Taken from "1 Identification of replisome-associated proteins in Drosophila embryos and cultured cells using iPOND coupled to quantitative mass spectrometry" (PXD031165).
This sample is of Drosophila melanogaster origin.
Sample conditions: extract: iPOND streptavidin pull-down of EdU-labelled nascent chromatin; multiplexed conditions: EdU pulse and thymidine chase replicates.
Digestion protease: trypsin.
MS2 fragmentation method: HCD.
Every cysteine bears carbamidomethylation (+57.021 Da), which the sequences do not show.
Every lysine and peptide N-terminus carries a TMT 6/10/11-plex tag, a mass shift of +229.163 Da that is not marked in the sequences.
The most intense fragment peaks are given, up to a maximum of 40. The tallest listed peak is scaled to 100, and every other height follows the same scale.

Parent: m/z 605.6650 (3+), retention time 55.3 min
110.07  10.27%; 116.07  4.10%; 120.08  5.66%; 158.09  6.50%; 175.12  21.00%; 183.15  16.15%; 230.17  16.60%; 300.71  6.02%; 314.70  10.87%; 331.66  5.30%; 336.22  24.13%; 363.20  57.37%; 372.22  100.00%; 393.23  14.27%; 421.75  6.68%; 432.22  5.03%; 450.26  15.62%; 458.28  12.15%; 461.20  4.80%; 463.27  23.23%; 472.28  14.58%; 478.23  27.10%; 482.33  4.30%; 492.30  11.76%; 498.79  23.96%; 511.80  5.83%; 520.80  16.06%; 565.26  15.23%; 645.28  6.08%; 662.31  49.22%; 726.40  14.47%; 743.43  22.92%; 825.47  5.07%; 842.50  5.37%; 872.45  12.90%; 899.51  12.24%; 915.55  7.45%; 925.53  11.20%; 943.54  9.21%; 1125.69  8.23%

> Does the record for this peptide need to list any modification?
No.

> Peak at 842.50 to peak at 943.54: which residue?
The two peaks differ by 101.04; this matches threonine (T), residue mass 101.05.

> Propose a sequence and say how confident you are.
RIEDVTPIPSDSTR, 99%

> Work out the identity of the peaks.
* 158.09 = y1-17
* 175.12 = y1
* 230.17 = tag ion
* 314.70 = b3^2
* 331.66 = y6^2
* 363.20 = y3
* 372.22 = b4^2
* 421.75 = b5^2
* 461.20 = y4-17
* 463.27 = b6-18^2
* 472.28 = b6^2
* 478.23 = y4
* 482.33 = b2-17
* 511.80 = b7-18^2
* 520.80 = b7^2
* 565.26 = y5
* 645.28 = y6-17
* 662.31 = y6
* 726.40 = b4-17
* 743.43 = b4
* 825.47 = b5-17
* 842.50 = b5
* 872.45 = y8
* 915.55 = a6
* 925.53 = b6-18
* 943.54 = b6

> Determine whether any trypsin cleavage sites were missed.
The peptide has 1, after R1.

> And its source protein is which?
Small ribosomal subunit protein uS11A (RpS14a, C0HKA0), residues 128 to 141.

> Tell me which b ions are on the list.
b3, b4, b5, b6 and b7.